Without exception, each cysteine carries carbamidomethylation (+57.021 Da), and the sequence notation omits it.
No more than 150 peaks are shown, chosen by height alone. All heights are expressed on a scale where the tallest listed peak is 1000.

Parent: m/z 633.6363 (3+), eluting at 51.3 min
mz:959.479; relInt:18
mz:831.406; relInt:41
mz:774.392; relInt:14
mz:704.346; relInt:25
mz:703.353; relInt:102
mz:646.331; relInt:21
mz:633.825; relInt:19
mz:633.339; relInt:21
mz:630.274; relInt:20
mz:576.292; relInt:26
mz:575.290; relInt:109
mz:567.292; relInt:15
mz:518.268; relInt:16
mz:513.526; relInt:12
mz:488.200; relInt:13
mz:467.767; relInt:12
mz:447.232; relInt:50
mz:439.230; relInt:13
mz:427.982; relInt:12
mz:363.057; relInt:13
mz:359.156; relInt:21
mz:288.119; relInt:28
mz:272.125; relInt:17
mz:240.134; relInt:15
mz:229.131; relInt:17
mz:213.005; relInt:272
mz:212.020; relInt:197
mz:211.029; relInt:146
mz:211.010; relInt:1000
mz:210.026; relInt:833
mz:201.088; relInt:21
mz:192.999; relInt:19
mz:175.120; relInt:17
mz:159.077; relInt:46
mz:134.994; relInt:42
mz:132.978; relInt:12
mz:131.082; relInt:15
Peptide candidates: {"SAEAEAAPAAAGAGAGAGAGSAGR": "99%"}
Calculated monoisotopic mass: 1897.8878 Da
Error: -0.4 ppm
Matched intensity: 17%
Observed mass: 1897.887 Da
Assigned peaks: 175.120 [y1], 447.232 [y5], 518.268 [y6], 575.290 [y7], 646.331 [y8], 703.353 [y9], 774.392 [y10], 831.406 [y11], 959.479 [y13], 159.077 [b2], 288.119 [b3], 359.156 [b4], 488.200 [b5], 630.274 [b7], 131.082 [a2], 576.292 [y7 13C]

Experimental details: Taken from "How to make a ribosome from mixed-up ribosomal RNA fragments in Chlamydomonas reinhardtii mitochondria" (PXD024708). The sample originates from Chlamydomonas reinhardtii. enzyme=trypsin. Instrument for these spectra: Q Exactive.